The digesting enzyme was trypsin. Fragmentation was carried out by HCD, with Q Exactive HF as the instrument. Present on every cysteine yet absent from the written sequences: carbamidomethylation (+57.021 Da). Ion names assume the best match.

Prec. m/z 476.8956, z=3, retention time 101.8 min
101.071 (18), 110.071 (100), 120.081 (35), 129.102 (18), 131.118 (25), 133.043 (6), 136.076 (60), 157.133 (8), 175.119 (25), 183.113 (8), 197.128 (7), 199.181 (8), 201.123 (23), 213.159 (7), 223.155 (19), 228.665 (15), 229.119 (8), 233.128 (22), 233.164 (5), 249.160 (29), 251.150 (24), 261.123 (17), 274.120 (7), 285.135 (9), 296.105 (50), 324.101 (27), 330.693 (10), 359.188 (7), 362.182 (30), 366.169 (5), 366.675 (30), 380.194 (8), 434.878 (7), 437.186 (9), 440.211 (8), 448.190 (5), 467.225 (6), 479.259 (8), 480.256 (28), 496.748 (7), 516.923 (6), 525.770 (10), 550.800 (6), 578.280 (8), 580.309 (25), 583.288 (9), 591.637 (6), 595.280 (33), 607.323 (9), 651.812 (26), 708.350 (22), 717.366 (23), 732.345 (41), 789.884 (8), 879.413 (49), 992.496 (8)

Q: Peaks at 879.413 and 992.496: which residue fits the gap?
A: Measured gap 113.083 versus residue mass 113.084: a match to leucine or isoleucine (L/I).

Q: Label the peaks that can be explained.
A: imm(H) 110.071; imm(F) 120.081; imm(C(cam)) 133.043; imm(Y) 136.076; y1 175.119; b2 274.120; int. FH 285.135; int. CY-CO 296.105; int. CY 324.101; y3-NH3 362.182; y6²⁺ 366.675; b3 437.186; y7²⁺ 440.211; y4 480.256; y8²⁺ 496.748; y9²⁺ 578.280; y5 595.280; y6 732.345; y7 879.413; y8 992.496

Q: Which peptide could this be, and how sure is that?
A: {"ICYIFHDTFGR": "99%"}

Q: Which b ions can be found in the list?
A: b2 and b3.

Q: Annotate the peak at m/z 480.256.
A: The ion y4 accounts for m/z 480.256: the last 4 residues (TFGR), charge 1+.

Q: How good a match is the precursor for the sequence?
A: A theoretical m/z of 476.8958 puts the error at -0.4 ppm.

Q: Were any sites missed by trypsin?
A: No missed cleavages.